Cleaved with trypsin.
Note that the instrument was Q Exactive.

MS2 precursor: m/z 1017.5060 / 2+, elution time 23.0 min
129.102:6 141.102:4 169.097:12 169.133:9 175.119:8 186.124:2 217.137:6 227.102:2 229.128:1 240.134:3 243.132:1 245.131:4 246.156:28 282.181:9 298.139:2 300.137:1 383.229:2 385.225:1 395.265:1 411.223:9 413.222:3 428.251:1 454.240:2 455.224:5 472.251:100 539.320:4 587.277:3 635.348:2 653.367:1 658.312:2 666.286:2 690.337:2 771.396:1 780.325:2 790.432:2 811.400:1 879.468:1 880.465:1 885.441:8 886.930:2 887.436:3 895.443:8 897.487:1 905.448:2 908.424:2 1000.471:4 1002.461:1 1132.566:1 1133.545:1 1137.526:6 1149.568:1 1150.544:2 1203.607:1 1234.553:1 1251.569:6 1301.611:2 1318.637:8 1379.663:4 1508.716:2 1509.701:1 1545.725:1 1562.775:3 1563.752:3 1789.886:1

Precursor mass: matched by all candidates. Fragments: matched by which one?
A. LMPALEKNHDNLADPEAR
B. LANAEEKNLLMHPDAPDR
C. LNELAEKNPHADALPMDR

A fits best. Number of matched b and y ions: 21 for A, 1 for B and 1 for C.

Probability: 0.99
Ions assigned:
mz,ion
472.25,y(4)+
246.16,y(2)+
169.10,internal-PA
282.18,internal-PAL
411.22,internal-PALE
885.44,y(8)+
895.44,y(16)++
175.12,y(1)+
1251.57,y(11)+
217.14,a(2)+
1137.53,y(10)+
455.22,y(4)-NH3+
1000.47,y(9)+
1379.66,y(12)+
141.10,internal-PA-CO
539.32,internal-PALEK
245.13,b(2)+
887.44,y(16)-NH3++ isotope
413.22,b(4)+
587.28,y(5)+
1562.78,b(14)+
886.93,y(16)-NH3++
658.31,y(6)+
454.24,y(4)-H2O+
1508.72,y(13)+
227.10,internal-PE
298.14,internal-PEA
690.34,y(12)++
771.40,y(7)+
243.13,internal-LE
385.23,a(4)+
811.40,y(14)++
1234.55,y(11)-NH3+
897.49,b(8)+
300.14,internal-MPA
1545.73,b(14)-NH3+
1789.89,y(16)+
229.13,y(2)-NH3+
880.47,b(8)-NH3+
1149.57,b(10)+
879.47,b(8)-H2O+